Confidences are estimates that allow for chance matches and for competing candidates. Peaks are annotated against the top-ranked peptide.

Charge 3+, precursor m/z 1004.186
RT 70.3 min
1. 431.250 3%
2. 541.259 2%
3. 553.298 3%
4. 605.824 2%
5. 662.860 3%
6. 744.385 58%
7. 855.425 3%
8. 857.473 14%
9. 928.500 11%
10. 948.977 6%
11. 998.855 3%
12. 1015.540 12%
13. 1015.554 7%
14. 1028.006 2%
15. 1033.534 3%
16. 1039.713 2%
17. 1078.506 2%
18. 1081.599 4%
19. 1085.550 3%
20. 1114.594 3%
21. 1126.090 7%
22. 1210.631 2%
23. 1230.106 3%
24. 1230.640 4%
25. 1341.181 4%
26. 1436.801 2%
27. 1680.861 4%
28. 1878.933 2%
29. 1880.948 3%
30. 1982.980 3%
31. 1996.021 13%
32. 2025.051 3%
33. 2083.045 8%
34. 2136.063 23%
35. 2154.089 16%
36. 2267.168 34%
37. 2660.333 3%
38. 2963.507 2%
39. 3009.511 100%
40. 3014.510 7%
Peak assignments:
- internal PSEVQ, 541.26
- b_11++, 605.82
- y_7+, 744.39
- b_8+, 855.43
- y_8+, 857.47
- y_9+, 928.50
- b_17++, 948.98
- y_10+, 1015.54
- b_19-NH3++, 1033.53
- b_10+, 1081.60
- y_11+, 1114.59
- b_11+, 1210.63
- b_13+, 1436.80
- b_15+, 1680.86
- b_17-H2O+, 1878.93
- b_18+, 1996.02
- y_19-H2O+, 2025.05
- b_19+, 2083.05
- b_20-H2O+, 2136.06
- b_20+, 2154.09
- b_21+, 2267.17
Interpretation: KQENANAVLLELLEDTDVSAIPSEVQGK [probable]
Mods: none | Protein: Paraneoplastic antigen Ma2 (PNMA2, Q9UL42) | Protein positions: 58-85 | Organism: Homo sapiens

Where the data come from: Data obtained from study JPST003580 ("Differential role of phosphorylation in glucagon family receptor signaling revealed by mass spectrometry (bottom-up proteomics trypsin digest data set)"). Organism(s): Homo sapiens. The study asks which C-terminal tail residues of glucagon-family class B1 GPCRs (GCGR, GIPR, GLP-1R) become phosphorylated after agonist stimulation. In this bottom-up dataset, HEK293-derived cells transiently expressing FLAG-tagged GCGR or GIPR were stimulated for 10 min with 1 µM native peptide agonist or DMSO vehicle. In a further GCGR experiment, cells were treated with a biotinylated agonist or antagonist and the receptor was enriched on streptavidin. Receptors were immunoprecipitated or enriched and digested with trypsin for phosphopeptide quantification. Sample conditions: strain: FreeStyle 293-F; material: cells; treatment: vehicle (DMSO); time: 10 min. Protease: trypsin.